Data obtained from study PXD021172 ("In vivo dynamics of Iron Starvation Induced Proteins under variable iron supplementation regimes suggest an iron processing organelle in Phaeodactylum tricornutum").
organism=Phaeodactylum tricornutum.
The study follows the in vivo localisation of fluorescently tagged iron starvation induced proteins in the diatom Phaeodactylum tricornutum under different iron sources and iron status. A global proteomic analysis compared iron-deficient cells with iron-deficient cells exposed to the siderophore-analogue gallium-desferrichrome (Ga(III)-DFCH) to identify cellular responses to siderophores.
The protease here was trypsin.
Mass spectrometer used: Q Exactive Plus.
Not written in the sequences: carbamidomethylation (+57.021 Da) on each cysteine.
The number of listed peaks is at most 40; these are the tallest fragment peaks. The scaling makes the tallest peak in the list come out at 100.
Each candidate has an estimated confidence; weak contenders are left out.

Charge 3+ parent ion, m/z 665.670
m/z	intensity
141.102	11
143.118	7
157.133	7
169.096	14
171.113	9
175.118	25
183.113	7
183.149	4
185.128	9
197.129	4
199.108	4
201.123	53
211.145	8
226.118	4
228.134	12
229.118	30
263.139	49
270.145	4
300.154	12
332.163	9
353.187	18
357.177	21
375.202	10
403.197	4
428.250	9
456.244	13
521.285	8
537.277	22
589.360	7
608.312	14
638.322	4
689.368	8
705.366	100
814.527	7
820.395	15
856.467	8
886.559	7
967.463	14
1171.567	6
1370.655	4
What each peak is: none made
Sequence: no peptide assigned